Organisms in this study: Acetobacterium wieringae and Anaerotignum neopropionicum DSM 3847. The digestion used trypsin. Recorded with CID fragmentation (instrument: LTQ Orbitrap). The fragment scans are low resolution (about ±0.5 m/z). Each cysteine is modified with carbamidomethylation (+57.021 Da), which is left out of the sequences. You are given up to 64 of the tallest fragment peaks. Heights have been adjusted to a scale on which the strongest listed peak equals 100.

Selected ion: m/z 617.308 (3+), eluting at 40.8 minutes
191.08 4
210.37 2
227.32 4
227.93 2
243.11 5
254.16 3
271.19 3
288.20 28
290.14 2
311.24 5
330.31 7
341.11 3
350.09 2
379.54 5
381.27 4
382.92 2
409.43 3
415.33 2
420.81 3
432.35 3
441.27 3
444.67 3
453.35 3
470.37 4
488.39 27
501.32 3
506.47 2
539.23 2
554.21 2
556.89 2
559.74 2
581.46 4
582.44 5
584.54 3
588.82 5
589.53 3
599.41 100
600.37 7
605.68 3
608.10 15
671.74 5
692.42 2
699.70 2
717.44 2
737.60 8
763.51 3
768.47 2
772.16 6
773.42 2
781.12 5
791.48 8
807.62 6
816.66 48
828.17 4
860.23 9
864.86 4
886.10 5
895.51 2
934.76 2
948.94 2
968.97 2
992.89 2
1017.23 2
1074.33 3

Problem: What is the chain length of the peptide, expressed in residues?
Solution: A total of 17 residues.

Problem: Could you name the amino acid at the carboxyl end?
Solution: R = arginine.

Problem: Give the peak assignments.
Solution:
- 501.32: y9^2
- 737.60: y13^2
- 860.23: y16^2
- 191.08: a2
- 816.66: y15^2 or y7

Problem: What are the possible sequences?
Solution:
1. MSASMDLIGQVLGKEDR (prob. 0.95)

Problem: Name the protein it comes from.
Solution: Iron-dicitrate transporter substrate-binding subunit (ACWI_31950, A0A1F2PDJ9, Acetobacterium wieringae), residues 164 to 180 (other genes whose proteins hold it: 2).

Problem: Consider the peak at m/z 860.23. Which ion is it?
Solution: The signal at m/z 860.23 corresponds to y16^2, namely the last 16 residues (SASMDLIGQVLGKEDR), charge 2+.

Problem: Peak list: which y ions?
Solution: y9, y13 and y16.